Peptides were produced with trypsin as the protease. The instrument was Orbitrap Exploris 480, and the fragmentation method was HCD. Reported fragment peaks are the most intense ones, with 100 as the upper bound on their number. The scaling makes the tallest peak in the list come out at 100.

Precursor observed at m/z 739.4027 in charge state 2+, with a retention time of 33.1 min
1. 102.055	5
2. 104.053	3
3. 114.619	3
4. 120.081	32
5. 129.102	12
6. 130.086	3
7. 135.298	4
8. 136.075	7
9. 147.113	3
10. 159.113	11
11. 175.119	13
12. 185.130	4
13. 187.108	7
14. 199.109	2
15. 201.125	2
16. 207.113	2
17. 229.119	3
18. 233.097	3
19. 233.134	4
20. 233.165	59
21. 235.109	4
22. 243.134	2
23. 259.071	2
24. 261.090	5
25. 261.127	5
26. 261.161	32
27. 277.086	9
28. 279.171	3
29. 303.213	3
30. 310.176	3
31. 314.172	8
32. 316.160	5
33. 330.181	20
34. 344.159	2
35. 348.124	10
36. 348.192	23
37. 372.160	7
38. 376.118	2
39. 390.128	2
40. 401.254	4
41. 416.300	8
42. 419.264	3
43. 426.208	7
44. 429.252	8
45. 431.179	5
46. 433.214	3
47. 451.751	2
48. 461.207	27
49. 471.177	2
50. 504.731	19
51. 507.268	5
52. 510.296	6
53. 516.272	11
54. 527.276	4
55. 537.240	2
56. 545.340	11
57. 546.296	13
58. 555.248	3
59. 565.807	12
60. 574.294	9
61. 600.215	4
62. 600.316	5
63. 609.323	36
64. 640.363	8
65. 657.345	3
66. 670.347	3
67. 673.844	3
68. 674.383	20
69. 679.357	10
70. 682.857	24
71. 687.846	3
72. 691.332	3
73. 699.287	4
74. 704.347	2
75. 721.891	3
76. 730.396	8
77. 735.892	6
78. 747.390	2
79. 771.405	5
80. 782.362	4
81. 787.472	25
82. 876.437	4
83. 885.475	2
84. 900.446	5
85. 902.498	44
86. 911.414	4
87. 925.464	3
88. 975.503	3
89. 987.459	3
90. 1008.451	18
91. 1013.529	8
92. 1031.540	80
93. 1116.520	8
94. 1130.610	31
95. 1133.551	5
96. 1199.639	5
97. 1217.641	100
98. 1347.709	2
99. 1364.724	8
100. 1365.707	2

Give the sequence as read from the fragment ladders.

The precursor ion at m/z 739.4027 carries charge 2+, so its neutral mass is 1476.791 Da.

y series, reading in from the C-terminus, initial value water plus a proton (19.018):
y1 175.119: +156.101 = R
y2 303.213: +128.094 = K
y3 416.300: +113.087 = L/I
y4 545.340: +129.040 = E
y5 674.383: +129.043 = E
y6 787.472: +113.089 = L/I
y7 902.498: +115.026 = D
y8 1031.540: +129.042 = E
y9 1130.610: +99.070 = V
y10 1217.641: +87.031 = S
Between the last y ion and the whole peptide (MH+): 260.16 = tentatively F + L/I, order unknown

From a start of one proton (1.007), the b ions read from the N-terminal end:
b2 261.161: +260.154 = tentatively F + L/I, order unknown
b3 348.192: +87.031 = S
b? 691.332: +343.140 = residues left unassigned

Reading, N- to C-terminus: [gap 260.154]SVEDLEELKR (unresolved stretches are given as masses). Mass does not tell L from I, so L stands for either.

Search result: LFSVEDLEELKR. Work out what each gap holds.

- LF: calculated 260.152, observed 260.154
Whole peptide: calculated 1476.782 Da, measured 1476.791.

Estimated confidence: 99%
Fragment assignments: 175.119 -> y1; 303.213 -> y2; 416.300 -> y3; 545.340 -> y4; 674.383 -> y5; 787.472 -> y6; 902.498 -> y7; 451.751 -> y7(2+); 1031.540 -> y8; 516.272 -> y8(2+); 1130.610 -> y9; 565.807 -> y9(2+); 1217.641 -> y10; 609.323 -> y10(2+); 682.857 -> y11(2+); 261.161 -> b2; 348.192 -> b3; 691.332 -> b6; 885.475 -> y7-NH3; 1013.529 -> y8-H2O; 507.268 -> y8-H2O(2+); 1199.639 -> y10-H2O; 600.316 -> y10-H2O(2+); 330.181 -> b3-H2O; 429.252 -> b4-H2O; 233.165 -> a2; 730.396 -> prec-H2O(2+); 159.113 -> internal SV-CO; 187.108 -> internal SV; 201.125 -> internal VE-CO; 207.113 -> internal FS-CO; 229.119 -> internal VE; 235.109 -> internal FS; 243.134 -> internal LE; 431.179 -> internal SVED; 102.055 -> imm. E; 120.081 -> imm. F
Apparently also in the isolation window: RAPMAIMESEKIIYSEVPEDEEVYK (4+, m/z 739.87): 147.113 -> y1; 310.176 -> y2; 527.276 -> b5; 640.363 -> b6; 771.405 -> b7; 782.362 -> y6; 900.446 -> b8; 1008.451 -> y8; 1116.520 -> b10